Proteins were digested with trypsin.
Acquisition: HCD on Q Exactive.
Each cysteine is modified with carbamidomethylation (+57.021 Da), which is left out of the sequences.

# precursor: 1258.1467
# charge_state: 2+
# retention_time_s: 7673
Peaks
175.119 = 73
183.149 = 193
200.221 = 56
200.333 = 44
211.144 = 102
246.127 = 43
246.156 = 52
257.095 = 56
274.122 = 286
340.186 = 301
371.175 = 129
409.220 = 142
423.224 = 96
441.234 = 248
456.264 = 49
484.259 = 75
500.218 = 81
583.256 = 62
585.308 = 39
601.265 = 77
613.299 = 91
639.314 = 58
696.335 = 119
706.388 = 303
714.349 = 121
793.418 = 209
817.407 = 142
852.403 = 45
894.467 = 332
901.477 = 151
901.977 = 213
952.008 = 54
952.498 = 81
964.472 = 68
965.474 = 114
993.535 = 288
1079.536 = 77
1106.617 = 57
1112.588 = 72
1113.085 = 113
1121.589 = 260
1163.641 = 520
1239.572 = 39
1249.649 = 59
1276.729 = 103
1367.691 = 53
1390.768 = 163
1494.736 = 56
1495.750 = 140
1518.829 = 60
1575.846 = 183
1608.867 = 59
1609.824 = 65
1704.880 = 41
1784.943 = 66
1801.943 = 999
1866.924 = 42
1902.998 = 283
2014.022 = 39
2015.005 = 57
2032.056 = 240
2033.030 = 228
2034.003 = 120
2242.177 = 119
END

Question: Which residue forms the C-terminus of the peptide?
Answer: Arginine, written R.

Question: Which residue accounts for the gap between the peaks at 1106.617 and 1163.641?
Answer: They sit 57.024 apart, and that matches glycine (G) (residue mass 57.021).

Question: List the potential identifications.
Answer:
  ICPIETPEGQNIGLVTSPTVYAR, probability 99%

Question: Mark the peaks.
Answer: 175.119 [y(1)+], 183.149 [internal-PI-CO], 211.144 [internal-PI], 246.127 [a(2)+], 246.156 [y(2)+], 274.122 [b(2)+], 340.186 [internal-PIE], 371.175 [b(3)+], 409.220 [y(3)+], 441.234 [internal-PIET], 456.264 [a(4)+], 484.259 [b(4)+], 500.218 [internal-CPIE], 585.308 [a(5)+], 613.299 [b(5)+], 639.314 [internal-PEGQNI], 696.335 [b(6)-H2O+], 706.388 [y(6)+], 714.349 [b(6)+], 793.418 [y(7)+], 894.467 [y(8)+], 901.477 [y(17)++], 901.977 [y(17)++ 13C], 952.008 [y(18)++], 993.535 [y(9)+], 1106.617 [y(10)+], 1112.588 [y(21)-H2O++], 1113.085 [y(21)-NH3++], 1121.589 [y(21)++], 1163.641 [y(11)+], 1239.572 [b(11)+], 1276.729 [y(12)+], 1390.768 [y(13)+], 1518.829 [y(14)+], 1575.846 [y(15)+], 1704.880 [y(16)+], 1801.943 [y(17)+], 1902.998 [y(18)+], 2014.022 [y(19)-H2O+], 2015.005 [y(19)-NH3+], 2242.177 [y(21)+]

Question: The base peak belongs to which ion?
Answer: m/z 1801.943: y(17)+, the last 17 residues (PEGQNIGLVTSPTVYAR), charge 1+.

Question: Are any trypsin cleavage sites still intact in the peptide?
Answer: No.